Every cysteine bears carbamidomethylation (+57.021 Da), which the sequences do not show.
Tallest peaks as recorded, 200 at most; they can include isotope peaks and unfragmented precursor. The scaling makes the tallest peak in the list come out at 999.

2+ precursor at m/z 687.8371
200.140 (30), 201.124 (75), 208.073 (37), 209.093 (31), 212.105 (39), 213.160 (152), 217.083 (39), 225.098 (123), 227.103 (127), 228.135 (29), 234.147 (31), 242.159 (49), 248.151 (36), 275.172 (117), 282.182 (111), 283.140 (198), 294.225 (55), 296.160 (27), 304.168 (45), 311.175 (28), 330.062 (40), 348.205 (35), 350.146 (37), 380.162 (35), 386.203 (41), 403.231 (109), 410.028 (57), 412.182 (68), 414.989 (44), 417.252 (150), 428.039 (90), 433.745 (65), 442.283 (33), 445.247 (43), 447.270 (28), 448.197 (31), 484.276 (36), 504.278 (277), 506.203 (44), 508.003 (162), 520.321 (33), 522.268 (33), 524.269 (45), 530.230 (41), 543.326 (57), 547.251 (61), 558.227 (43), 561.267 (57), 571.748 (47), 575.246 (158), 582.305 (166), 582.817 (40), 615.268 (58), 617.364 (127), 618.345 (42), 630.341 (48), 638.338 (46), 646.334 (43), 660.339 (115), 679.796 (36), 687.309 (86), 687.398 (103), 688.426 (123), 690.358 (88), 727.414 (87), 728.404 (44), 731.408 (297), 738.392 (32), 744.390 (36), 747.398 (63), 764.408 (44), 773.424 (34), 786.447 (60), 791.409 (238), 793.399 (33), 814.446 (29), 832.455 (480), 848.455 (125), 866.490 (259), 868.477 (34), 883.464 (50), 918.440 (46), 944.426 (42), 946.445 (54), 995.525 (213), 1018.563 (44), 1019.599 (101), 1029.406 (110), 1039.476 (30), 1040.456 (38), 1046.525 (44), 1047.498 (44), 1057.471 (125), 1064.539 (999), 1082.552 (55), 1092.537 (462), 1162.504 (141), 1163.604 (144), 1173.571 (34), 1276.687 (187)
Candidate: LVS[+79.9663]YTNLTQGAK [very strong]
Calculated monoisotopic mass: 1373.6592 Da; Mass error: +0.3 ppm; Share of listed intensity explained: 39%; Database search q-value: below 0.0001; Organism: Homo sapiens; Neutral mass: 1373.660 Da; Residues whose order the peaks leave open: L1-V2, G10-K12
Marked peaks:
y3 275.172
y4 403.231
y5 504.278
y6 617.364
y7 731.408
y8 832.455
y9 995.525
b2 213.160
b3 380.162
y2-H2O 200.140
y2-NH3 201.124
y4-NH3 386.203
y8-H2O 814.446
y10-H3PO4 1064.539
y11-H3PO4 1163.604
y11-H3PO4^2 582.305
b3-H3PO4 282.182
b4-H3PO4 445.247
b6-H3PO4 660.339
b7-H3PO4 773.424
NL internal 228.135

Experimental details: The sample is from Homo sapiens. Proteins were cut into peptides with trypsin. The data come from Q Exactive HF-X. These are deconvoluted peaks, so an ion of higher charge, the precursor included, can appear at its 1+ m/z.